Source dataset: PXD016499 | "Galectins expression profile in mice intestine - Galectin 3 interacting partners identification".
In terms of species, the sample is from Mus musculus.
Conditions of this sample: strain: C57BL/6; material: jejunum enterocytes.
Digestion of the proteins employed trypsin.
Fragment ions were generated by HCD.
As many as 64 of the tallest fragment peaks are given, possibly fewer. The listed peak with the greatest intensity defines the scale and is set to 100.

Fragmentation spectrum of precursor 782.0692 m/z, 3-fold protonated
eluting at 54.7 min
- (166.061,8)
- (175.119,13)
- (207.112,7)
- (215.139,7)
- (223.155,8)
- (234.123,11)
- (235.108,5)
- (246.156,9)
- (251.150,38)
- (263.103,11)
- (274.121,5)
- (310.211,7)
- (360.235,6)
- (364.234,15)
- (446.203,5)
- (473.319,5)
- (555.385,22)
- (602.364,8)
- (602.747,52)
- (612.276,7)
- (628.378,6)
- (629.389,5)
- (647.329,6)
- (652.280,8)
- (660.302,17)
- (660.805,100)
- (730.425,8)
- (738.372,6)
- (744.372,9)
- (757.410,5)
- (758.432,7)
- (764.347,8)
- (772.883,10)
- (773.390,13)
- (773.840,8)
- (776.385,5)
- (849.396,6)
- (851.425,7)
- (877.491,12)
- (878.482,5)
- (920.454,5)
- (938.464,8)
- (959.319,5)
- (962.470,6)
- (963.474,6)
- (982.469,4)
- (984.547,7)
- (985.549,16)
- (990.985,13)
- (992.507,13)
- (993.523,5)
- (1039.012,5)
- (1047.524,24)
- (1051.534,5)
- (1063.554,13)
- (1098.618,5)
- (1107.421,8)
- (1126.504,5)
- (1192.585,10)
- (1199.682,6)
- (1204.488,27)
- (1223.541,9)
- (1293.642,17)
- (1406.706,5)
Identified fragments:
360.235  y3+
473.319  y4+
602.364  y5+
730.425  y6+
877.491  y7+
992.507  y8+
1063.554  y9+
1192.585  y10+
1293.642  y11+
647.329  y11++
1406.706  y12+
962.470  y17++
990.985  y18++
1047.524  y19++
744.372  y20+++
251.150  b2+
364.234  b3+
851.425  b8+
938.464  b9+
1051.534  b10+
738.372  y13-H2O++
982.469  y18-NH3++
1039.012  y19-NH3++
920.454  b9-H2O+
223.155  a2+
776.385  precursor-NH3+++
Best candidate: LHLGSTQNSLTEADFQELGRK [very high, 99%]
Modifications: none; Molecular formula: C100H162N30O35; Monoisotopic mass: 2343.1819 Da; Explained intensity: 36%; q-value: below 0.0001; From protein: Vacuolar protein sorting-associated protein 4B (Vps4b, P46467); Protein's organism: Mus musculus; Measured neutral mass: 2343.186 Da